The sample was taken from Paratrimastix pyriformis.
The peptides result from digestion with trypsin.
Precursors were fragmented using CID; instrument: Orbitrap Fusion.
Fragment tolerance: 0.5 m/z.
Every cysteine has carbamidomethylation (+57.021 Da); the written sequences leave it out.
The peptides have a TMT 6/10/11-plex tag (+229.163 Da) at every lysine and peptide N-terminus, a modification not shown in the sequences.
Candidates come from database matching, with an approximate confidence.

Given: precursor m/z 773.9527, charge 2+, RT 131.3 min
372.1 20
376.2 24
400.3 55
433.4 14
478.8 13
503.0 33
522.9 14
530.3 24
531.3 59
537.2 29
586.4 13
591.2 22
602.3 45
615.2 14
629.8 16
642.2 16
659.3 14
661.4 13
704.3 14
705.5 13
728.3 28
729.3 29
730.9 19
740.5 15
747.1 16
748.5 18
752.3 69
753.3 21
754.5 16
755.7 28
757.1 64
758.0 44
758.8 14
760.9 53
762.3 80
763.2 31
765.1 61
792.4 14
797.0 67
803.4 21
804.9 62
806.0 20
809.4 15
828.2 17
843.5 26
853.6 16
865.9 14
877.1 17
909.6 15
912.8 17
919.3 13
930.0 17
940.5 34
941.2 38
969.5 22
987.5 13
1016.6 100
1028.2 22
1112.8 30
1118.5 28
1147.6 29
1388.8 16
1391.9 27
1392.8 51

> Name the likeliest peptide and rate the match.
GLMPSQIGVFLR (confidence 0.99)

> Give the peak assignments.
- 400.3: b_2
- 531.3: b_3
- 765.1: precursor-18(2+)
- 843.5: b_6
- 1016.6: y_9
- 1112.8: b_9
- 1147.6: y_10

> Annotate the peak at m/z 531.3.
The peak at m/z 531.3 comes from b_3, that is, the first 3 residues (GLM), charge 1+.

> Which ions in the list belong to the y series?
y9 and y10.